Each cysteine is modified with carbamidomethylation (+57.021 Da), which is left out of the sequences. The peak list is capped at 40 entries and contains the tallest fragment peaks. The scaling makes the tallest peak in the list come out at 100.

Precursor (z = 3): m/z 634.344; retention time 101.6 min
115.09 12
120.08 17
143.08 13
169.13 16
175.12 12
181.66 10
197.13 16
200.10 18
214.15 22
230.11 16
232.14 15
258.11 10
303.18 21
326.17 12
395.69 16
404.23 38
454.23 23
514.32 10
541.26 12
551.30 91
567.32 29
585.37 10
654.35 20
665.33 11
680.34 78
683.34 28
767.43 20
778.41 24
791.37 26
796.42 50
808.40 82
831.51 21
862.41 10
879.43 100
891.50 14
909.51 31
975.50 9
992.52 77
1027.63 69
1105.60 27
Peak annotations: 175.12 y1, 232.14 y2, 303.18 y3, 404.23 y4, 551.30 y5, 680.34 y6, 808.40 y7, 879.43 y8, 992.52 y9, 1105.60 y10, 143.08 b2, 230.11 b3, 683.34 b7, 796.42 b8, 909.51 b9, 791.37 y7-NH3, 395.69 y7-H2O++, 862.41 y8-NH3, 975.50 y9-NH3, 665.33 b7-H2O, 778.41 b8-H2O, 891.50 b9-H2O, 115.09 a2, 169.13 int PV-CO, 197.13 int PV, 200.10 int AQ, 258.11 int EQ, 326.17 int PVE, 454.23 int PVEQ, 567.32 int PVEQI, 120.08 imm F
Peptide call: AASPVEQIIIAQEFTAGR
Conf.: 0.99
Other possibilities: -
Modified residues: none | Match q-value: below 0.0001 | Protein match: Probable acyl-CoA dehydrogenase FadE6 (fadE6, P95228) | Organism: Mycobacterium tuberculosis | Stretches of unproven order: P4-Q7

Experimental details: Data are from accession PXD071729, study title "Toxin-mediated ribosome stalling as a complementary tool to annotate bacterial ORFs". The sample was obtained from Mycobacterium tuberculosis H37Rv. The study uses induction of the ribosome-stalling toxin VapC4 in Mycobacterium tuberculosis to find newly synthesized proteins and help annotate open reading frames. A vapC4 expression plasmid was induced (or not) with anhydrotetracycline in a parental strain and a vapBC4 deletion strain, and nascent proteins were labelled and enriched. For digestion, trypsin was used. The instrument used was Orbitrap Eclipse.